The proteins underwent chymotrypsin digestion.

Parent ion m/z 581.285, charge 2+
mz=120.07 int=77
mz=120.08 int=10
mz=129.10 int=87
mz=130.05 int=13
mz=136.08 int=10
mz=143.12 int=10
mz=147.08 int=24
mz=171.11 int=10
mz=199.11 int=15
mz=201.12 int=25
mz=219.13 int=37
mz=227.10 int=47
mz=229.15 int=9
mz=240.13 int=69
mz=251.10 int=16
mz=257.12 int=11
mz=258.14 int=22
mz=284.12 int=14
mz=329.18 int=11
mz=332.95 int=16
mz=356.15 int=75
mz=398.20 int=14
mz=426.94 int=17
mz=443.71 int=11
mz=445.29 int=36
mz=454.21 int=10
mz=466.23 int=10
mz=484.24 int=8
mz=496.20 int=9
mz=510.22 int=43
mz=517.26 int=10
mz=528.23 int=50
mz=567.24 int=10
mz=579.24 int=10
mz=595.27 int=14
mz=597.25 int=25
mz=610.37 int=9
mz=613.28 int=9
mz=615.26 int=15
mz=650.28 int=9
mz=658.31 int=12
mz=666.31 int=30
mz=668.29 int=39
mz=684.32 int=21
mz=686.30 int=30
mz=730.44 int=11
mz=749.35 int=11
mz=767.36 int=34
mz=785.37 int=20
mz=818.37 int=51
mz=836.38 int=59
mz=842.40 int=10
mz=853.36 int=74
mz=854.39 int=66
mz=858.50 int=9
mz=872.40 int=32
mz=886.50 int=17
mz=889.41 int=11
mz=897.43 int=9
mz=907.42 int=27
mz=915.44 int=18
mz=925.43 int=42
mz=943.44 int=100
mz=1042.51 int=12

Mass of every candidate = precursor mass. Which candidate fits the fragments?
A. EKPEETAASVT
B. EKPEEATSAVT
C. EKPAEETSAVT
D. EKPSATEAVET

B, which is EKPEEATSAVT. A count of matched b and y ions gives 8 for A, 10 for B, 8 for C and 3 for D.

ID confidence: confident
Marked peaks: 943.44 (b9), 120.07 (y1), 356.15 (int. PEE), 240.13 (b2-H2O), 854.39 (b8-H2O), 528.23 (int. PEEAT), 925.43 (b9-H2O), 219.13 (y2), 767.36 (b7-H2O), 872.40 (b8), 666.31 (b6-H2O), 201.12 (y2-H2O), 258.14 (b2), 684.32 (b6), 785.37 (b7), 915.44 (a9), 615.26 (int. PEEATS), 595.27 (b5-H2O), 1042.51 (b10), 466.23 (b4-H2O), 613.28 (b5), 484.24 (b4)